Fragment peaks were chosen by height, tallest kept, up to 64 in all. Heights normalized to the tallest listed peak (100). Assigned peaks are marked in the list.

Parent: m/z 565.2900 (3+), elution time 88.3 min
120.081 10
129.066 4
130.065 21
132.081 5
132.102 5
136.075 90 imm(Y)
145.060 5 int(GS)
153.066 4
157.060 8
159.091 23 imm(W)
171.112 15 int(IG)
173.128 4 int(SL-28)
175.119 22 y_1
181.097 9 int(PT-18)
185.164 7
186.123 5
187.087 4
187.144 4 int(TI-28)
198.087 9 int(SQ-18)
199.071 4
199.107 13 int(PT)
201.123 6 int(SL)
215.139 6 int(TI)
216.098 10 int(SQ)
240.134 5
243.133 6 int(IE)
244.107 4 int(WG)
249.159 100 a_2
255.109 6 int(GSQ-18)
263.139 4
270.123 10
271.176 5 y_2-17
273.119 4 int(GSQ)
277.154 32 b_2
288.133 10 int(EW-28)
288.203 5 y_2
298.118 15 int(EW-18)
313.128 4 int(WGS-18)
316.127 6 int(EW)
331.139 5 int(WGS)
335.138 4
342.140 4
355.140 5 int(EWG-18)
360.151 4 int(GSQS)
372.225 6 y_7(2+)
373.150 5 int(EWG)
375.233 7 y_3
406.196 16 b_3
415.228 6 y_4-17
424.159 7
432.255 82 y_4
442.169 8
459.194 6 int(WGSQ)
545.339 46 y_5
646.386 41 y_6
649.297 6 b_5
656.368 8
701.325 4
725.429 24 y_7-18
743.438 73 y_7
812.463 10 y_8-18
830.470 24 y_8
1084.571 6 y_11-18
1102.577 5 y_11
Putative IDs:
1. YIEWGSQSPTIGSLR 99%
Share of listed intensity explained: 86%
Bonds covered: 12 of 14
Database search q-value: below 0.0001
From protein: Crygmx protein (crygmx, Q5XTN0)
Position in protein: 155-169
Species: Danio rerio
Precursor neutral mass: 1692.848 Da

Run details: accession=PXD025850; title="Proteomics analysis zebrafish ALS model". Source species: Danio rerio. Protease: trypsin. The instrument used was Q Exactive.